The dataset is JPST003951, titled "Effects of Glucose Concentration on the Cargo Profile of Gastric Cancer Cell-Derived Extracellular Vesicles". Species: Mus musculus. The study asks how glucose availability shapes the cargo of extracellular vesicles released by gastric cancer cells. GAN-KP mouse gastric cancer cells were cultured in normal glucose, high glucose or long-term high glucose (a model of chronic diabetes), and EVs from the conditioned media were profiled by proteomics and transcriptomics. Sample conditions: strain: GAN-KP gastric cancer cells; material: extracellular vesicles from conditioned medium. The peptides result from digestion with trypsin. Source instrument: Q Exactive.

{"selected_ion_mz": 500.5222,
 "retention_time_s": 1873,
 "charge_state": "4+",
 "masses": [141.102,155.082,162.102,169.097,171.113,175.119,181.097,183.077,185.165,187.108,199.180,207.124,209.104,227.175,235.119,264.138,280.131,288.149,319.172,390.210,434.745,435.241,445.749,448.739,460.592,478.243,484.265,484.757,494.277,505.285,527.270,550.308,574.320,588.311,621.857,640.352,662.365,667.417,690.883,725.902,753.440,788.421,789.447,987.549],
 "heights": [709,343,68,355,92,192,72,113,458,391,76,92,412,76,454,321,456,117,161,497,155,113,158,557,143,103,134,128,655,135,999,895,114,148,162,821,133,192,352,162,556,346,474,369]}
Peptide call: (pyro)-QAPAPTAHAALPHLLHASGR (confident, 99%)
Calculated mass: 1998.0548 Da
Precursor error: +2.5 ppm
Explained intensity: 69%
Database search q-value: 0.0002
From protein: Fatty acid synthase (Fasn, P19096)
Location: 410-429
Measured neutral mass: 1998.060 Da
Labelled peaks:
ion	m/z
y1	175.12
y3	319.17
y4	390.21
y5	527.27
y5²⁺	264.14
y6	640.35
y7	753.44
y8²⁺	445.75
y9	987.55
y9²⁺	494.28
y12²⁺	621.86
y13³⁺	460.59
y14²⁺	725.90
y16³⁺	550.31
b2	183.08
b3	280.13
a2	155.08
int AP-CO	141.10
int AP	169.10
int LL-CO	199.18
int PH-CO	207.12
int AH	209.10
int LL	227.18
int PH	235.12
int PTAHA	478.24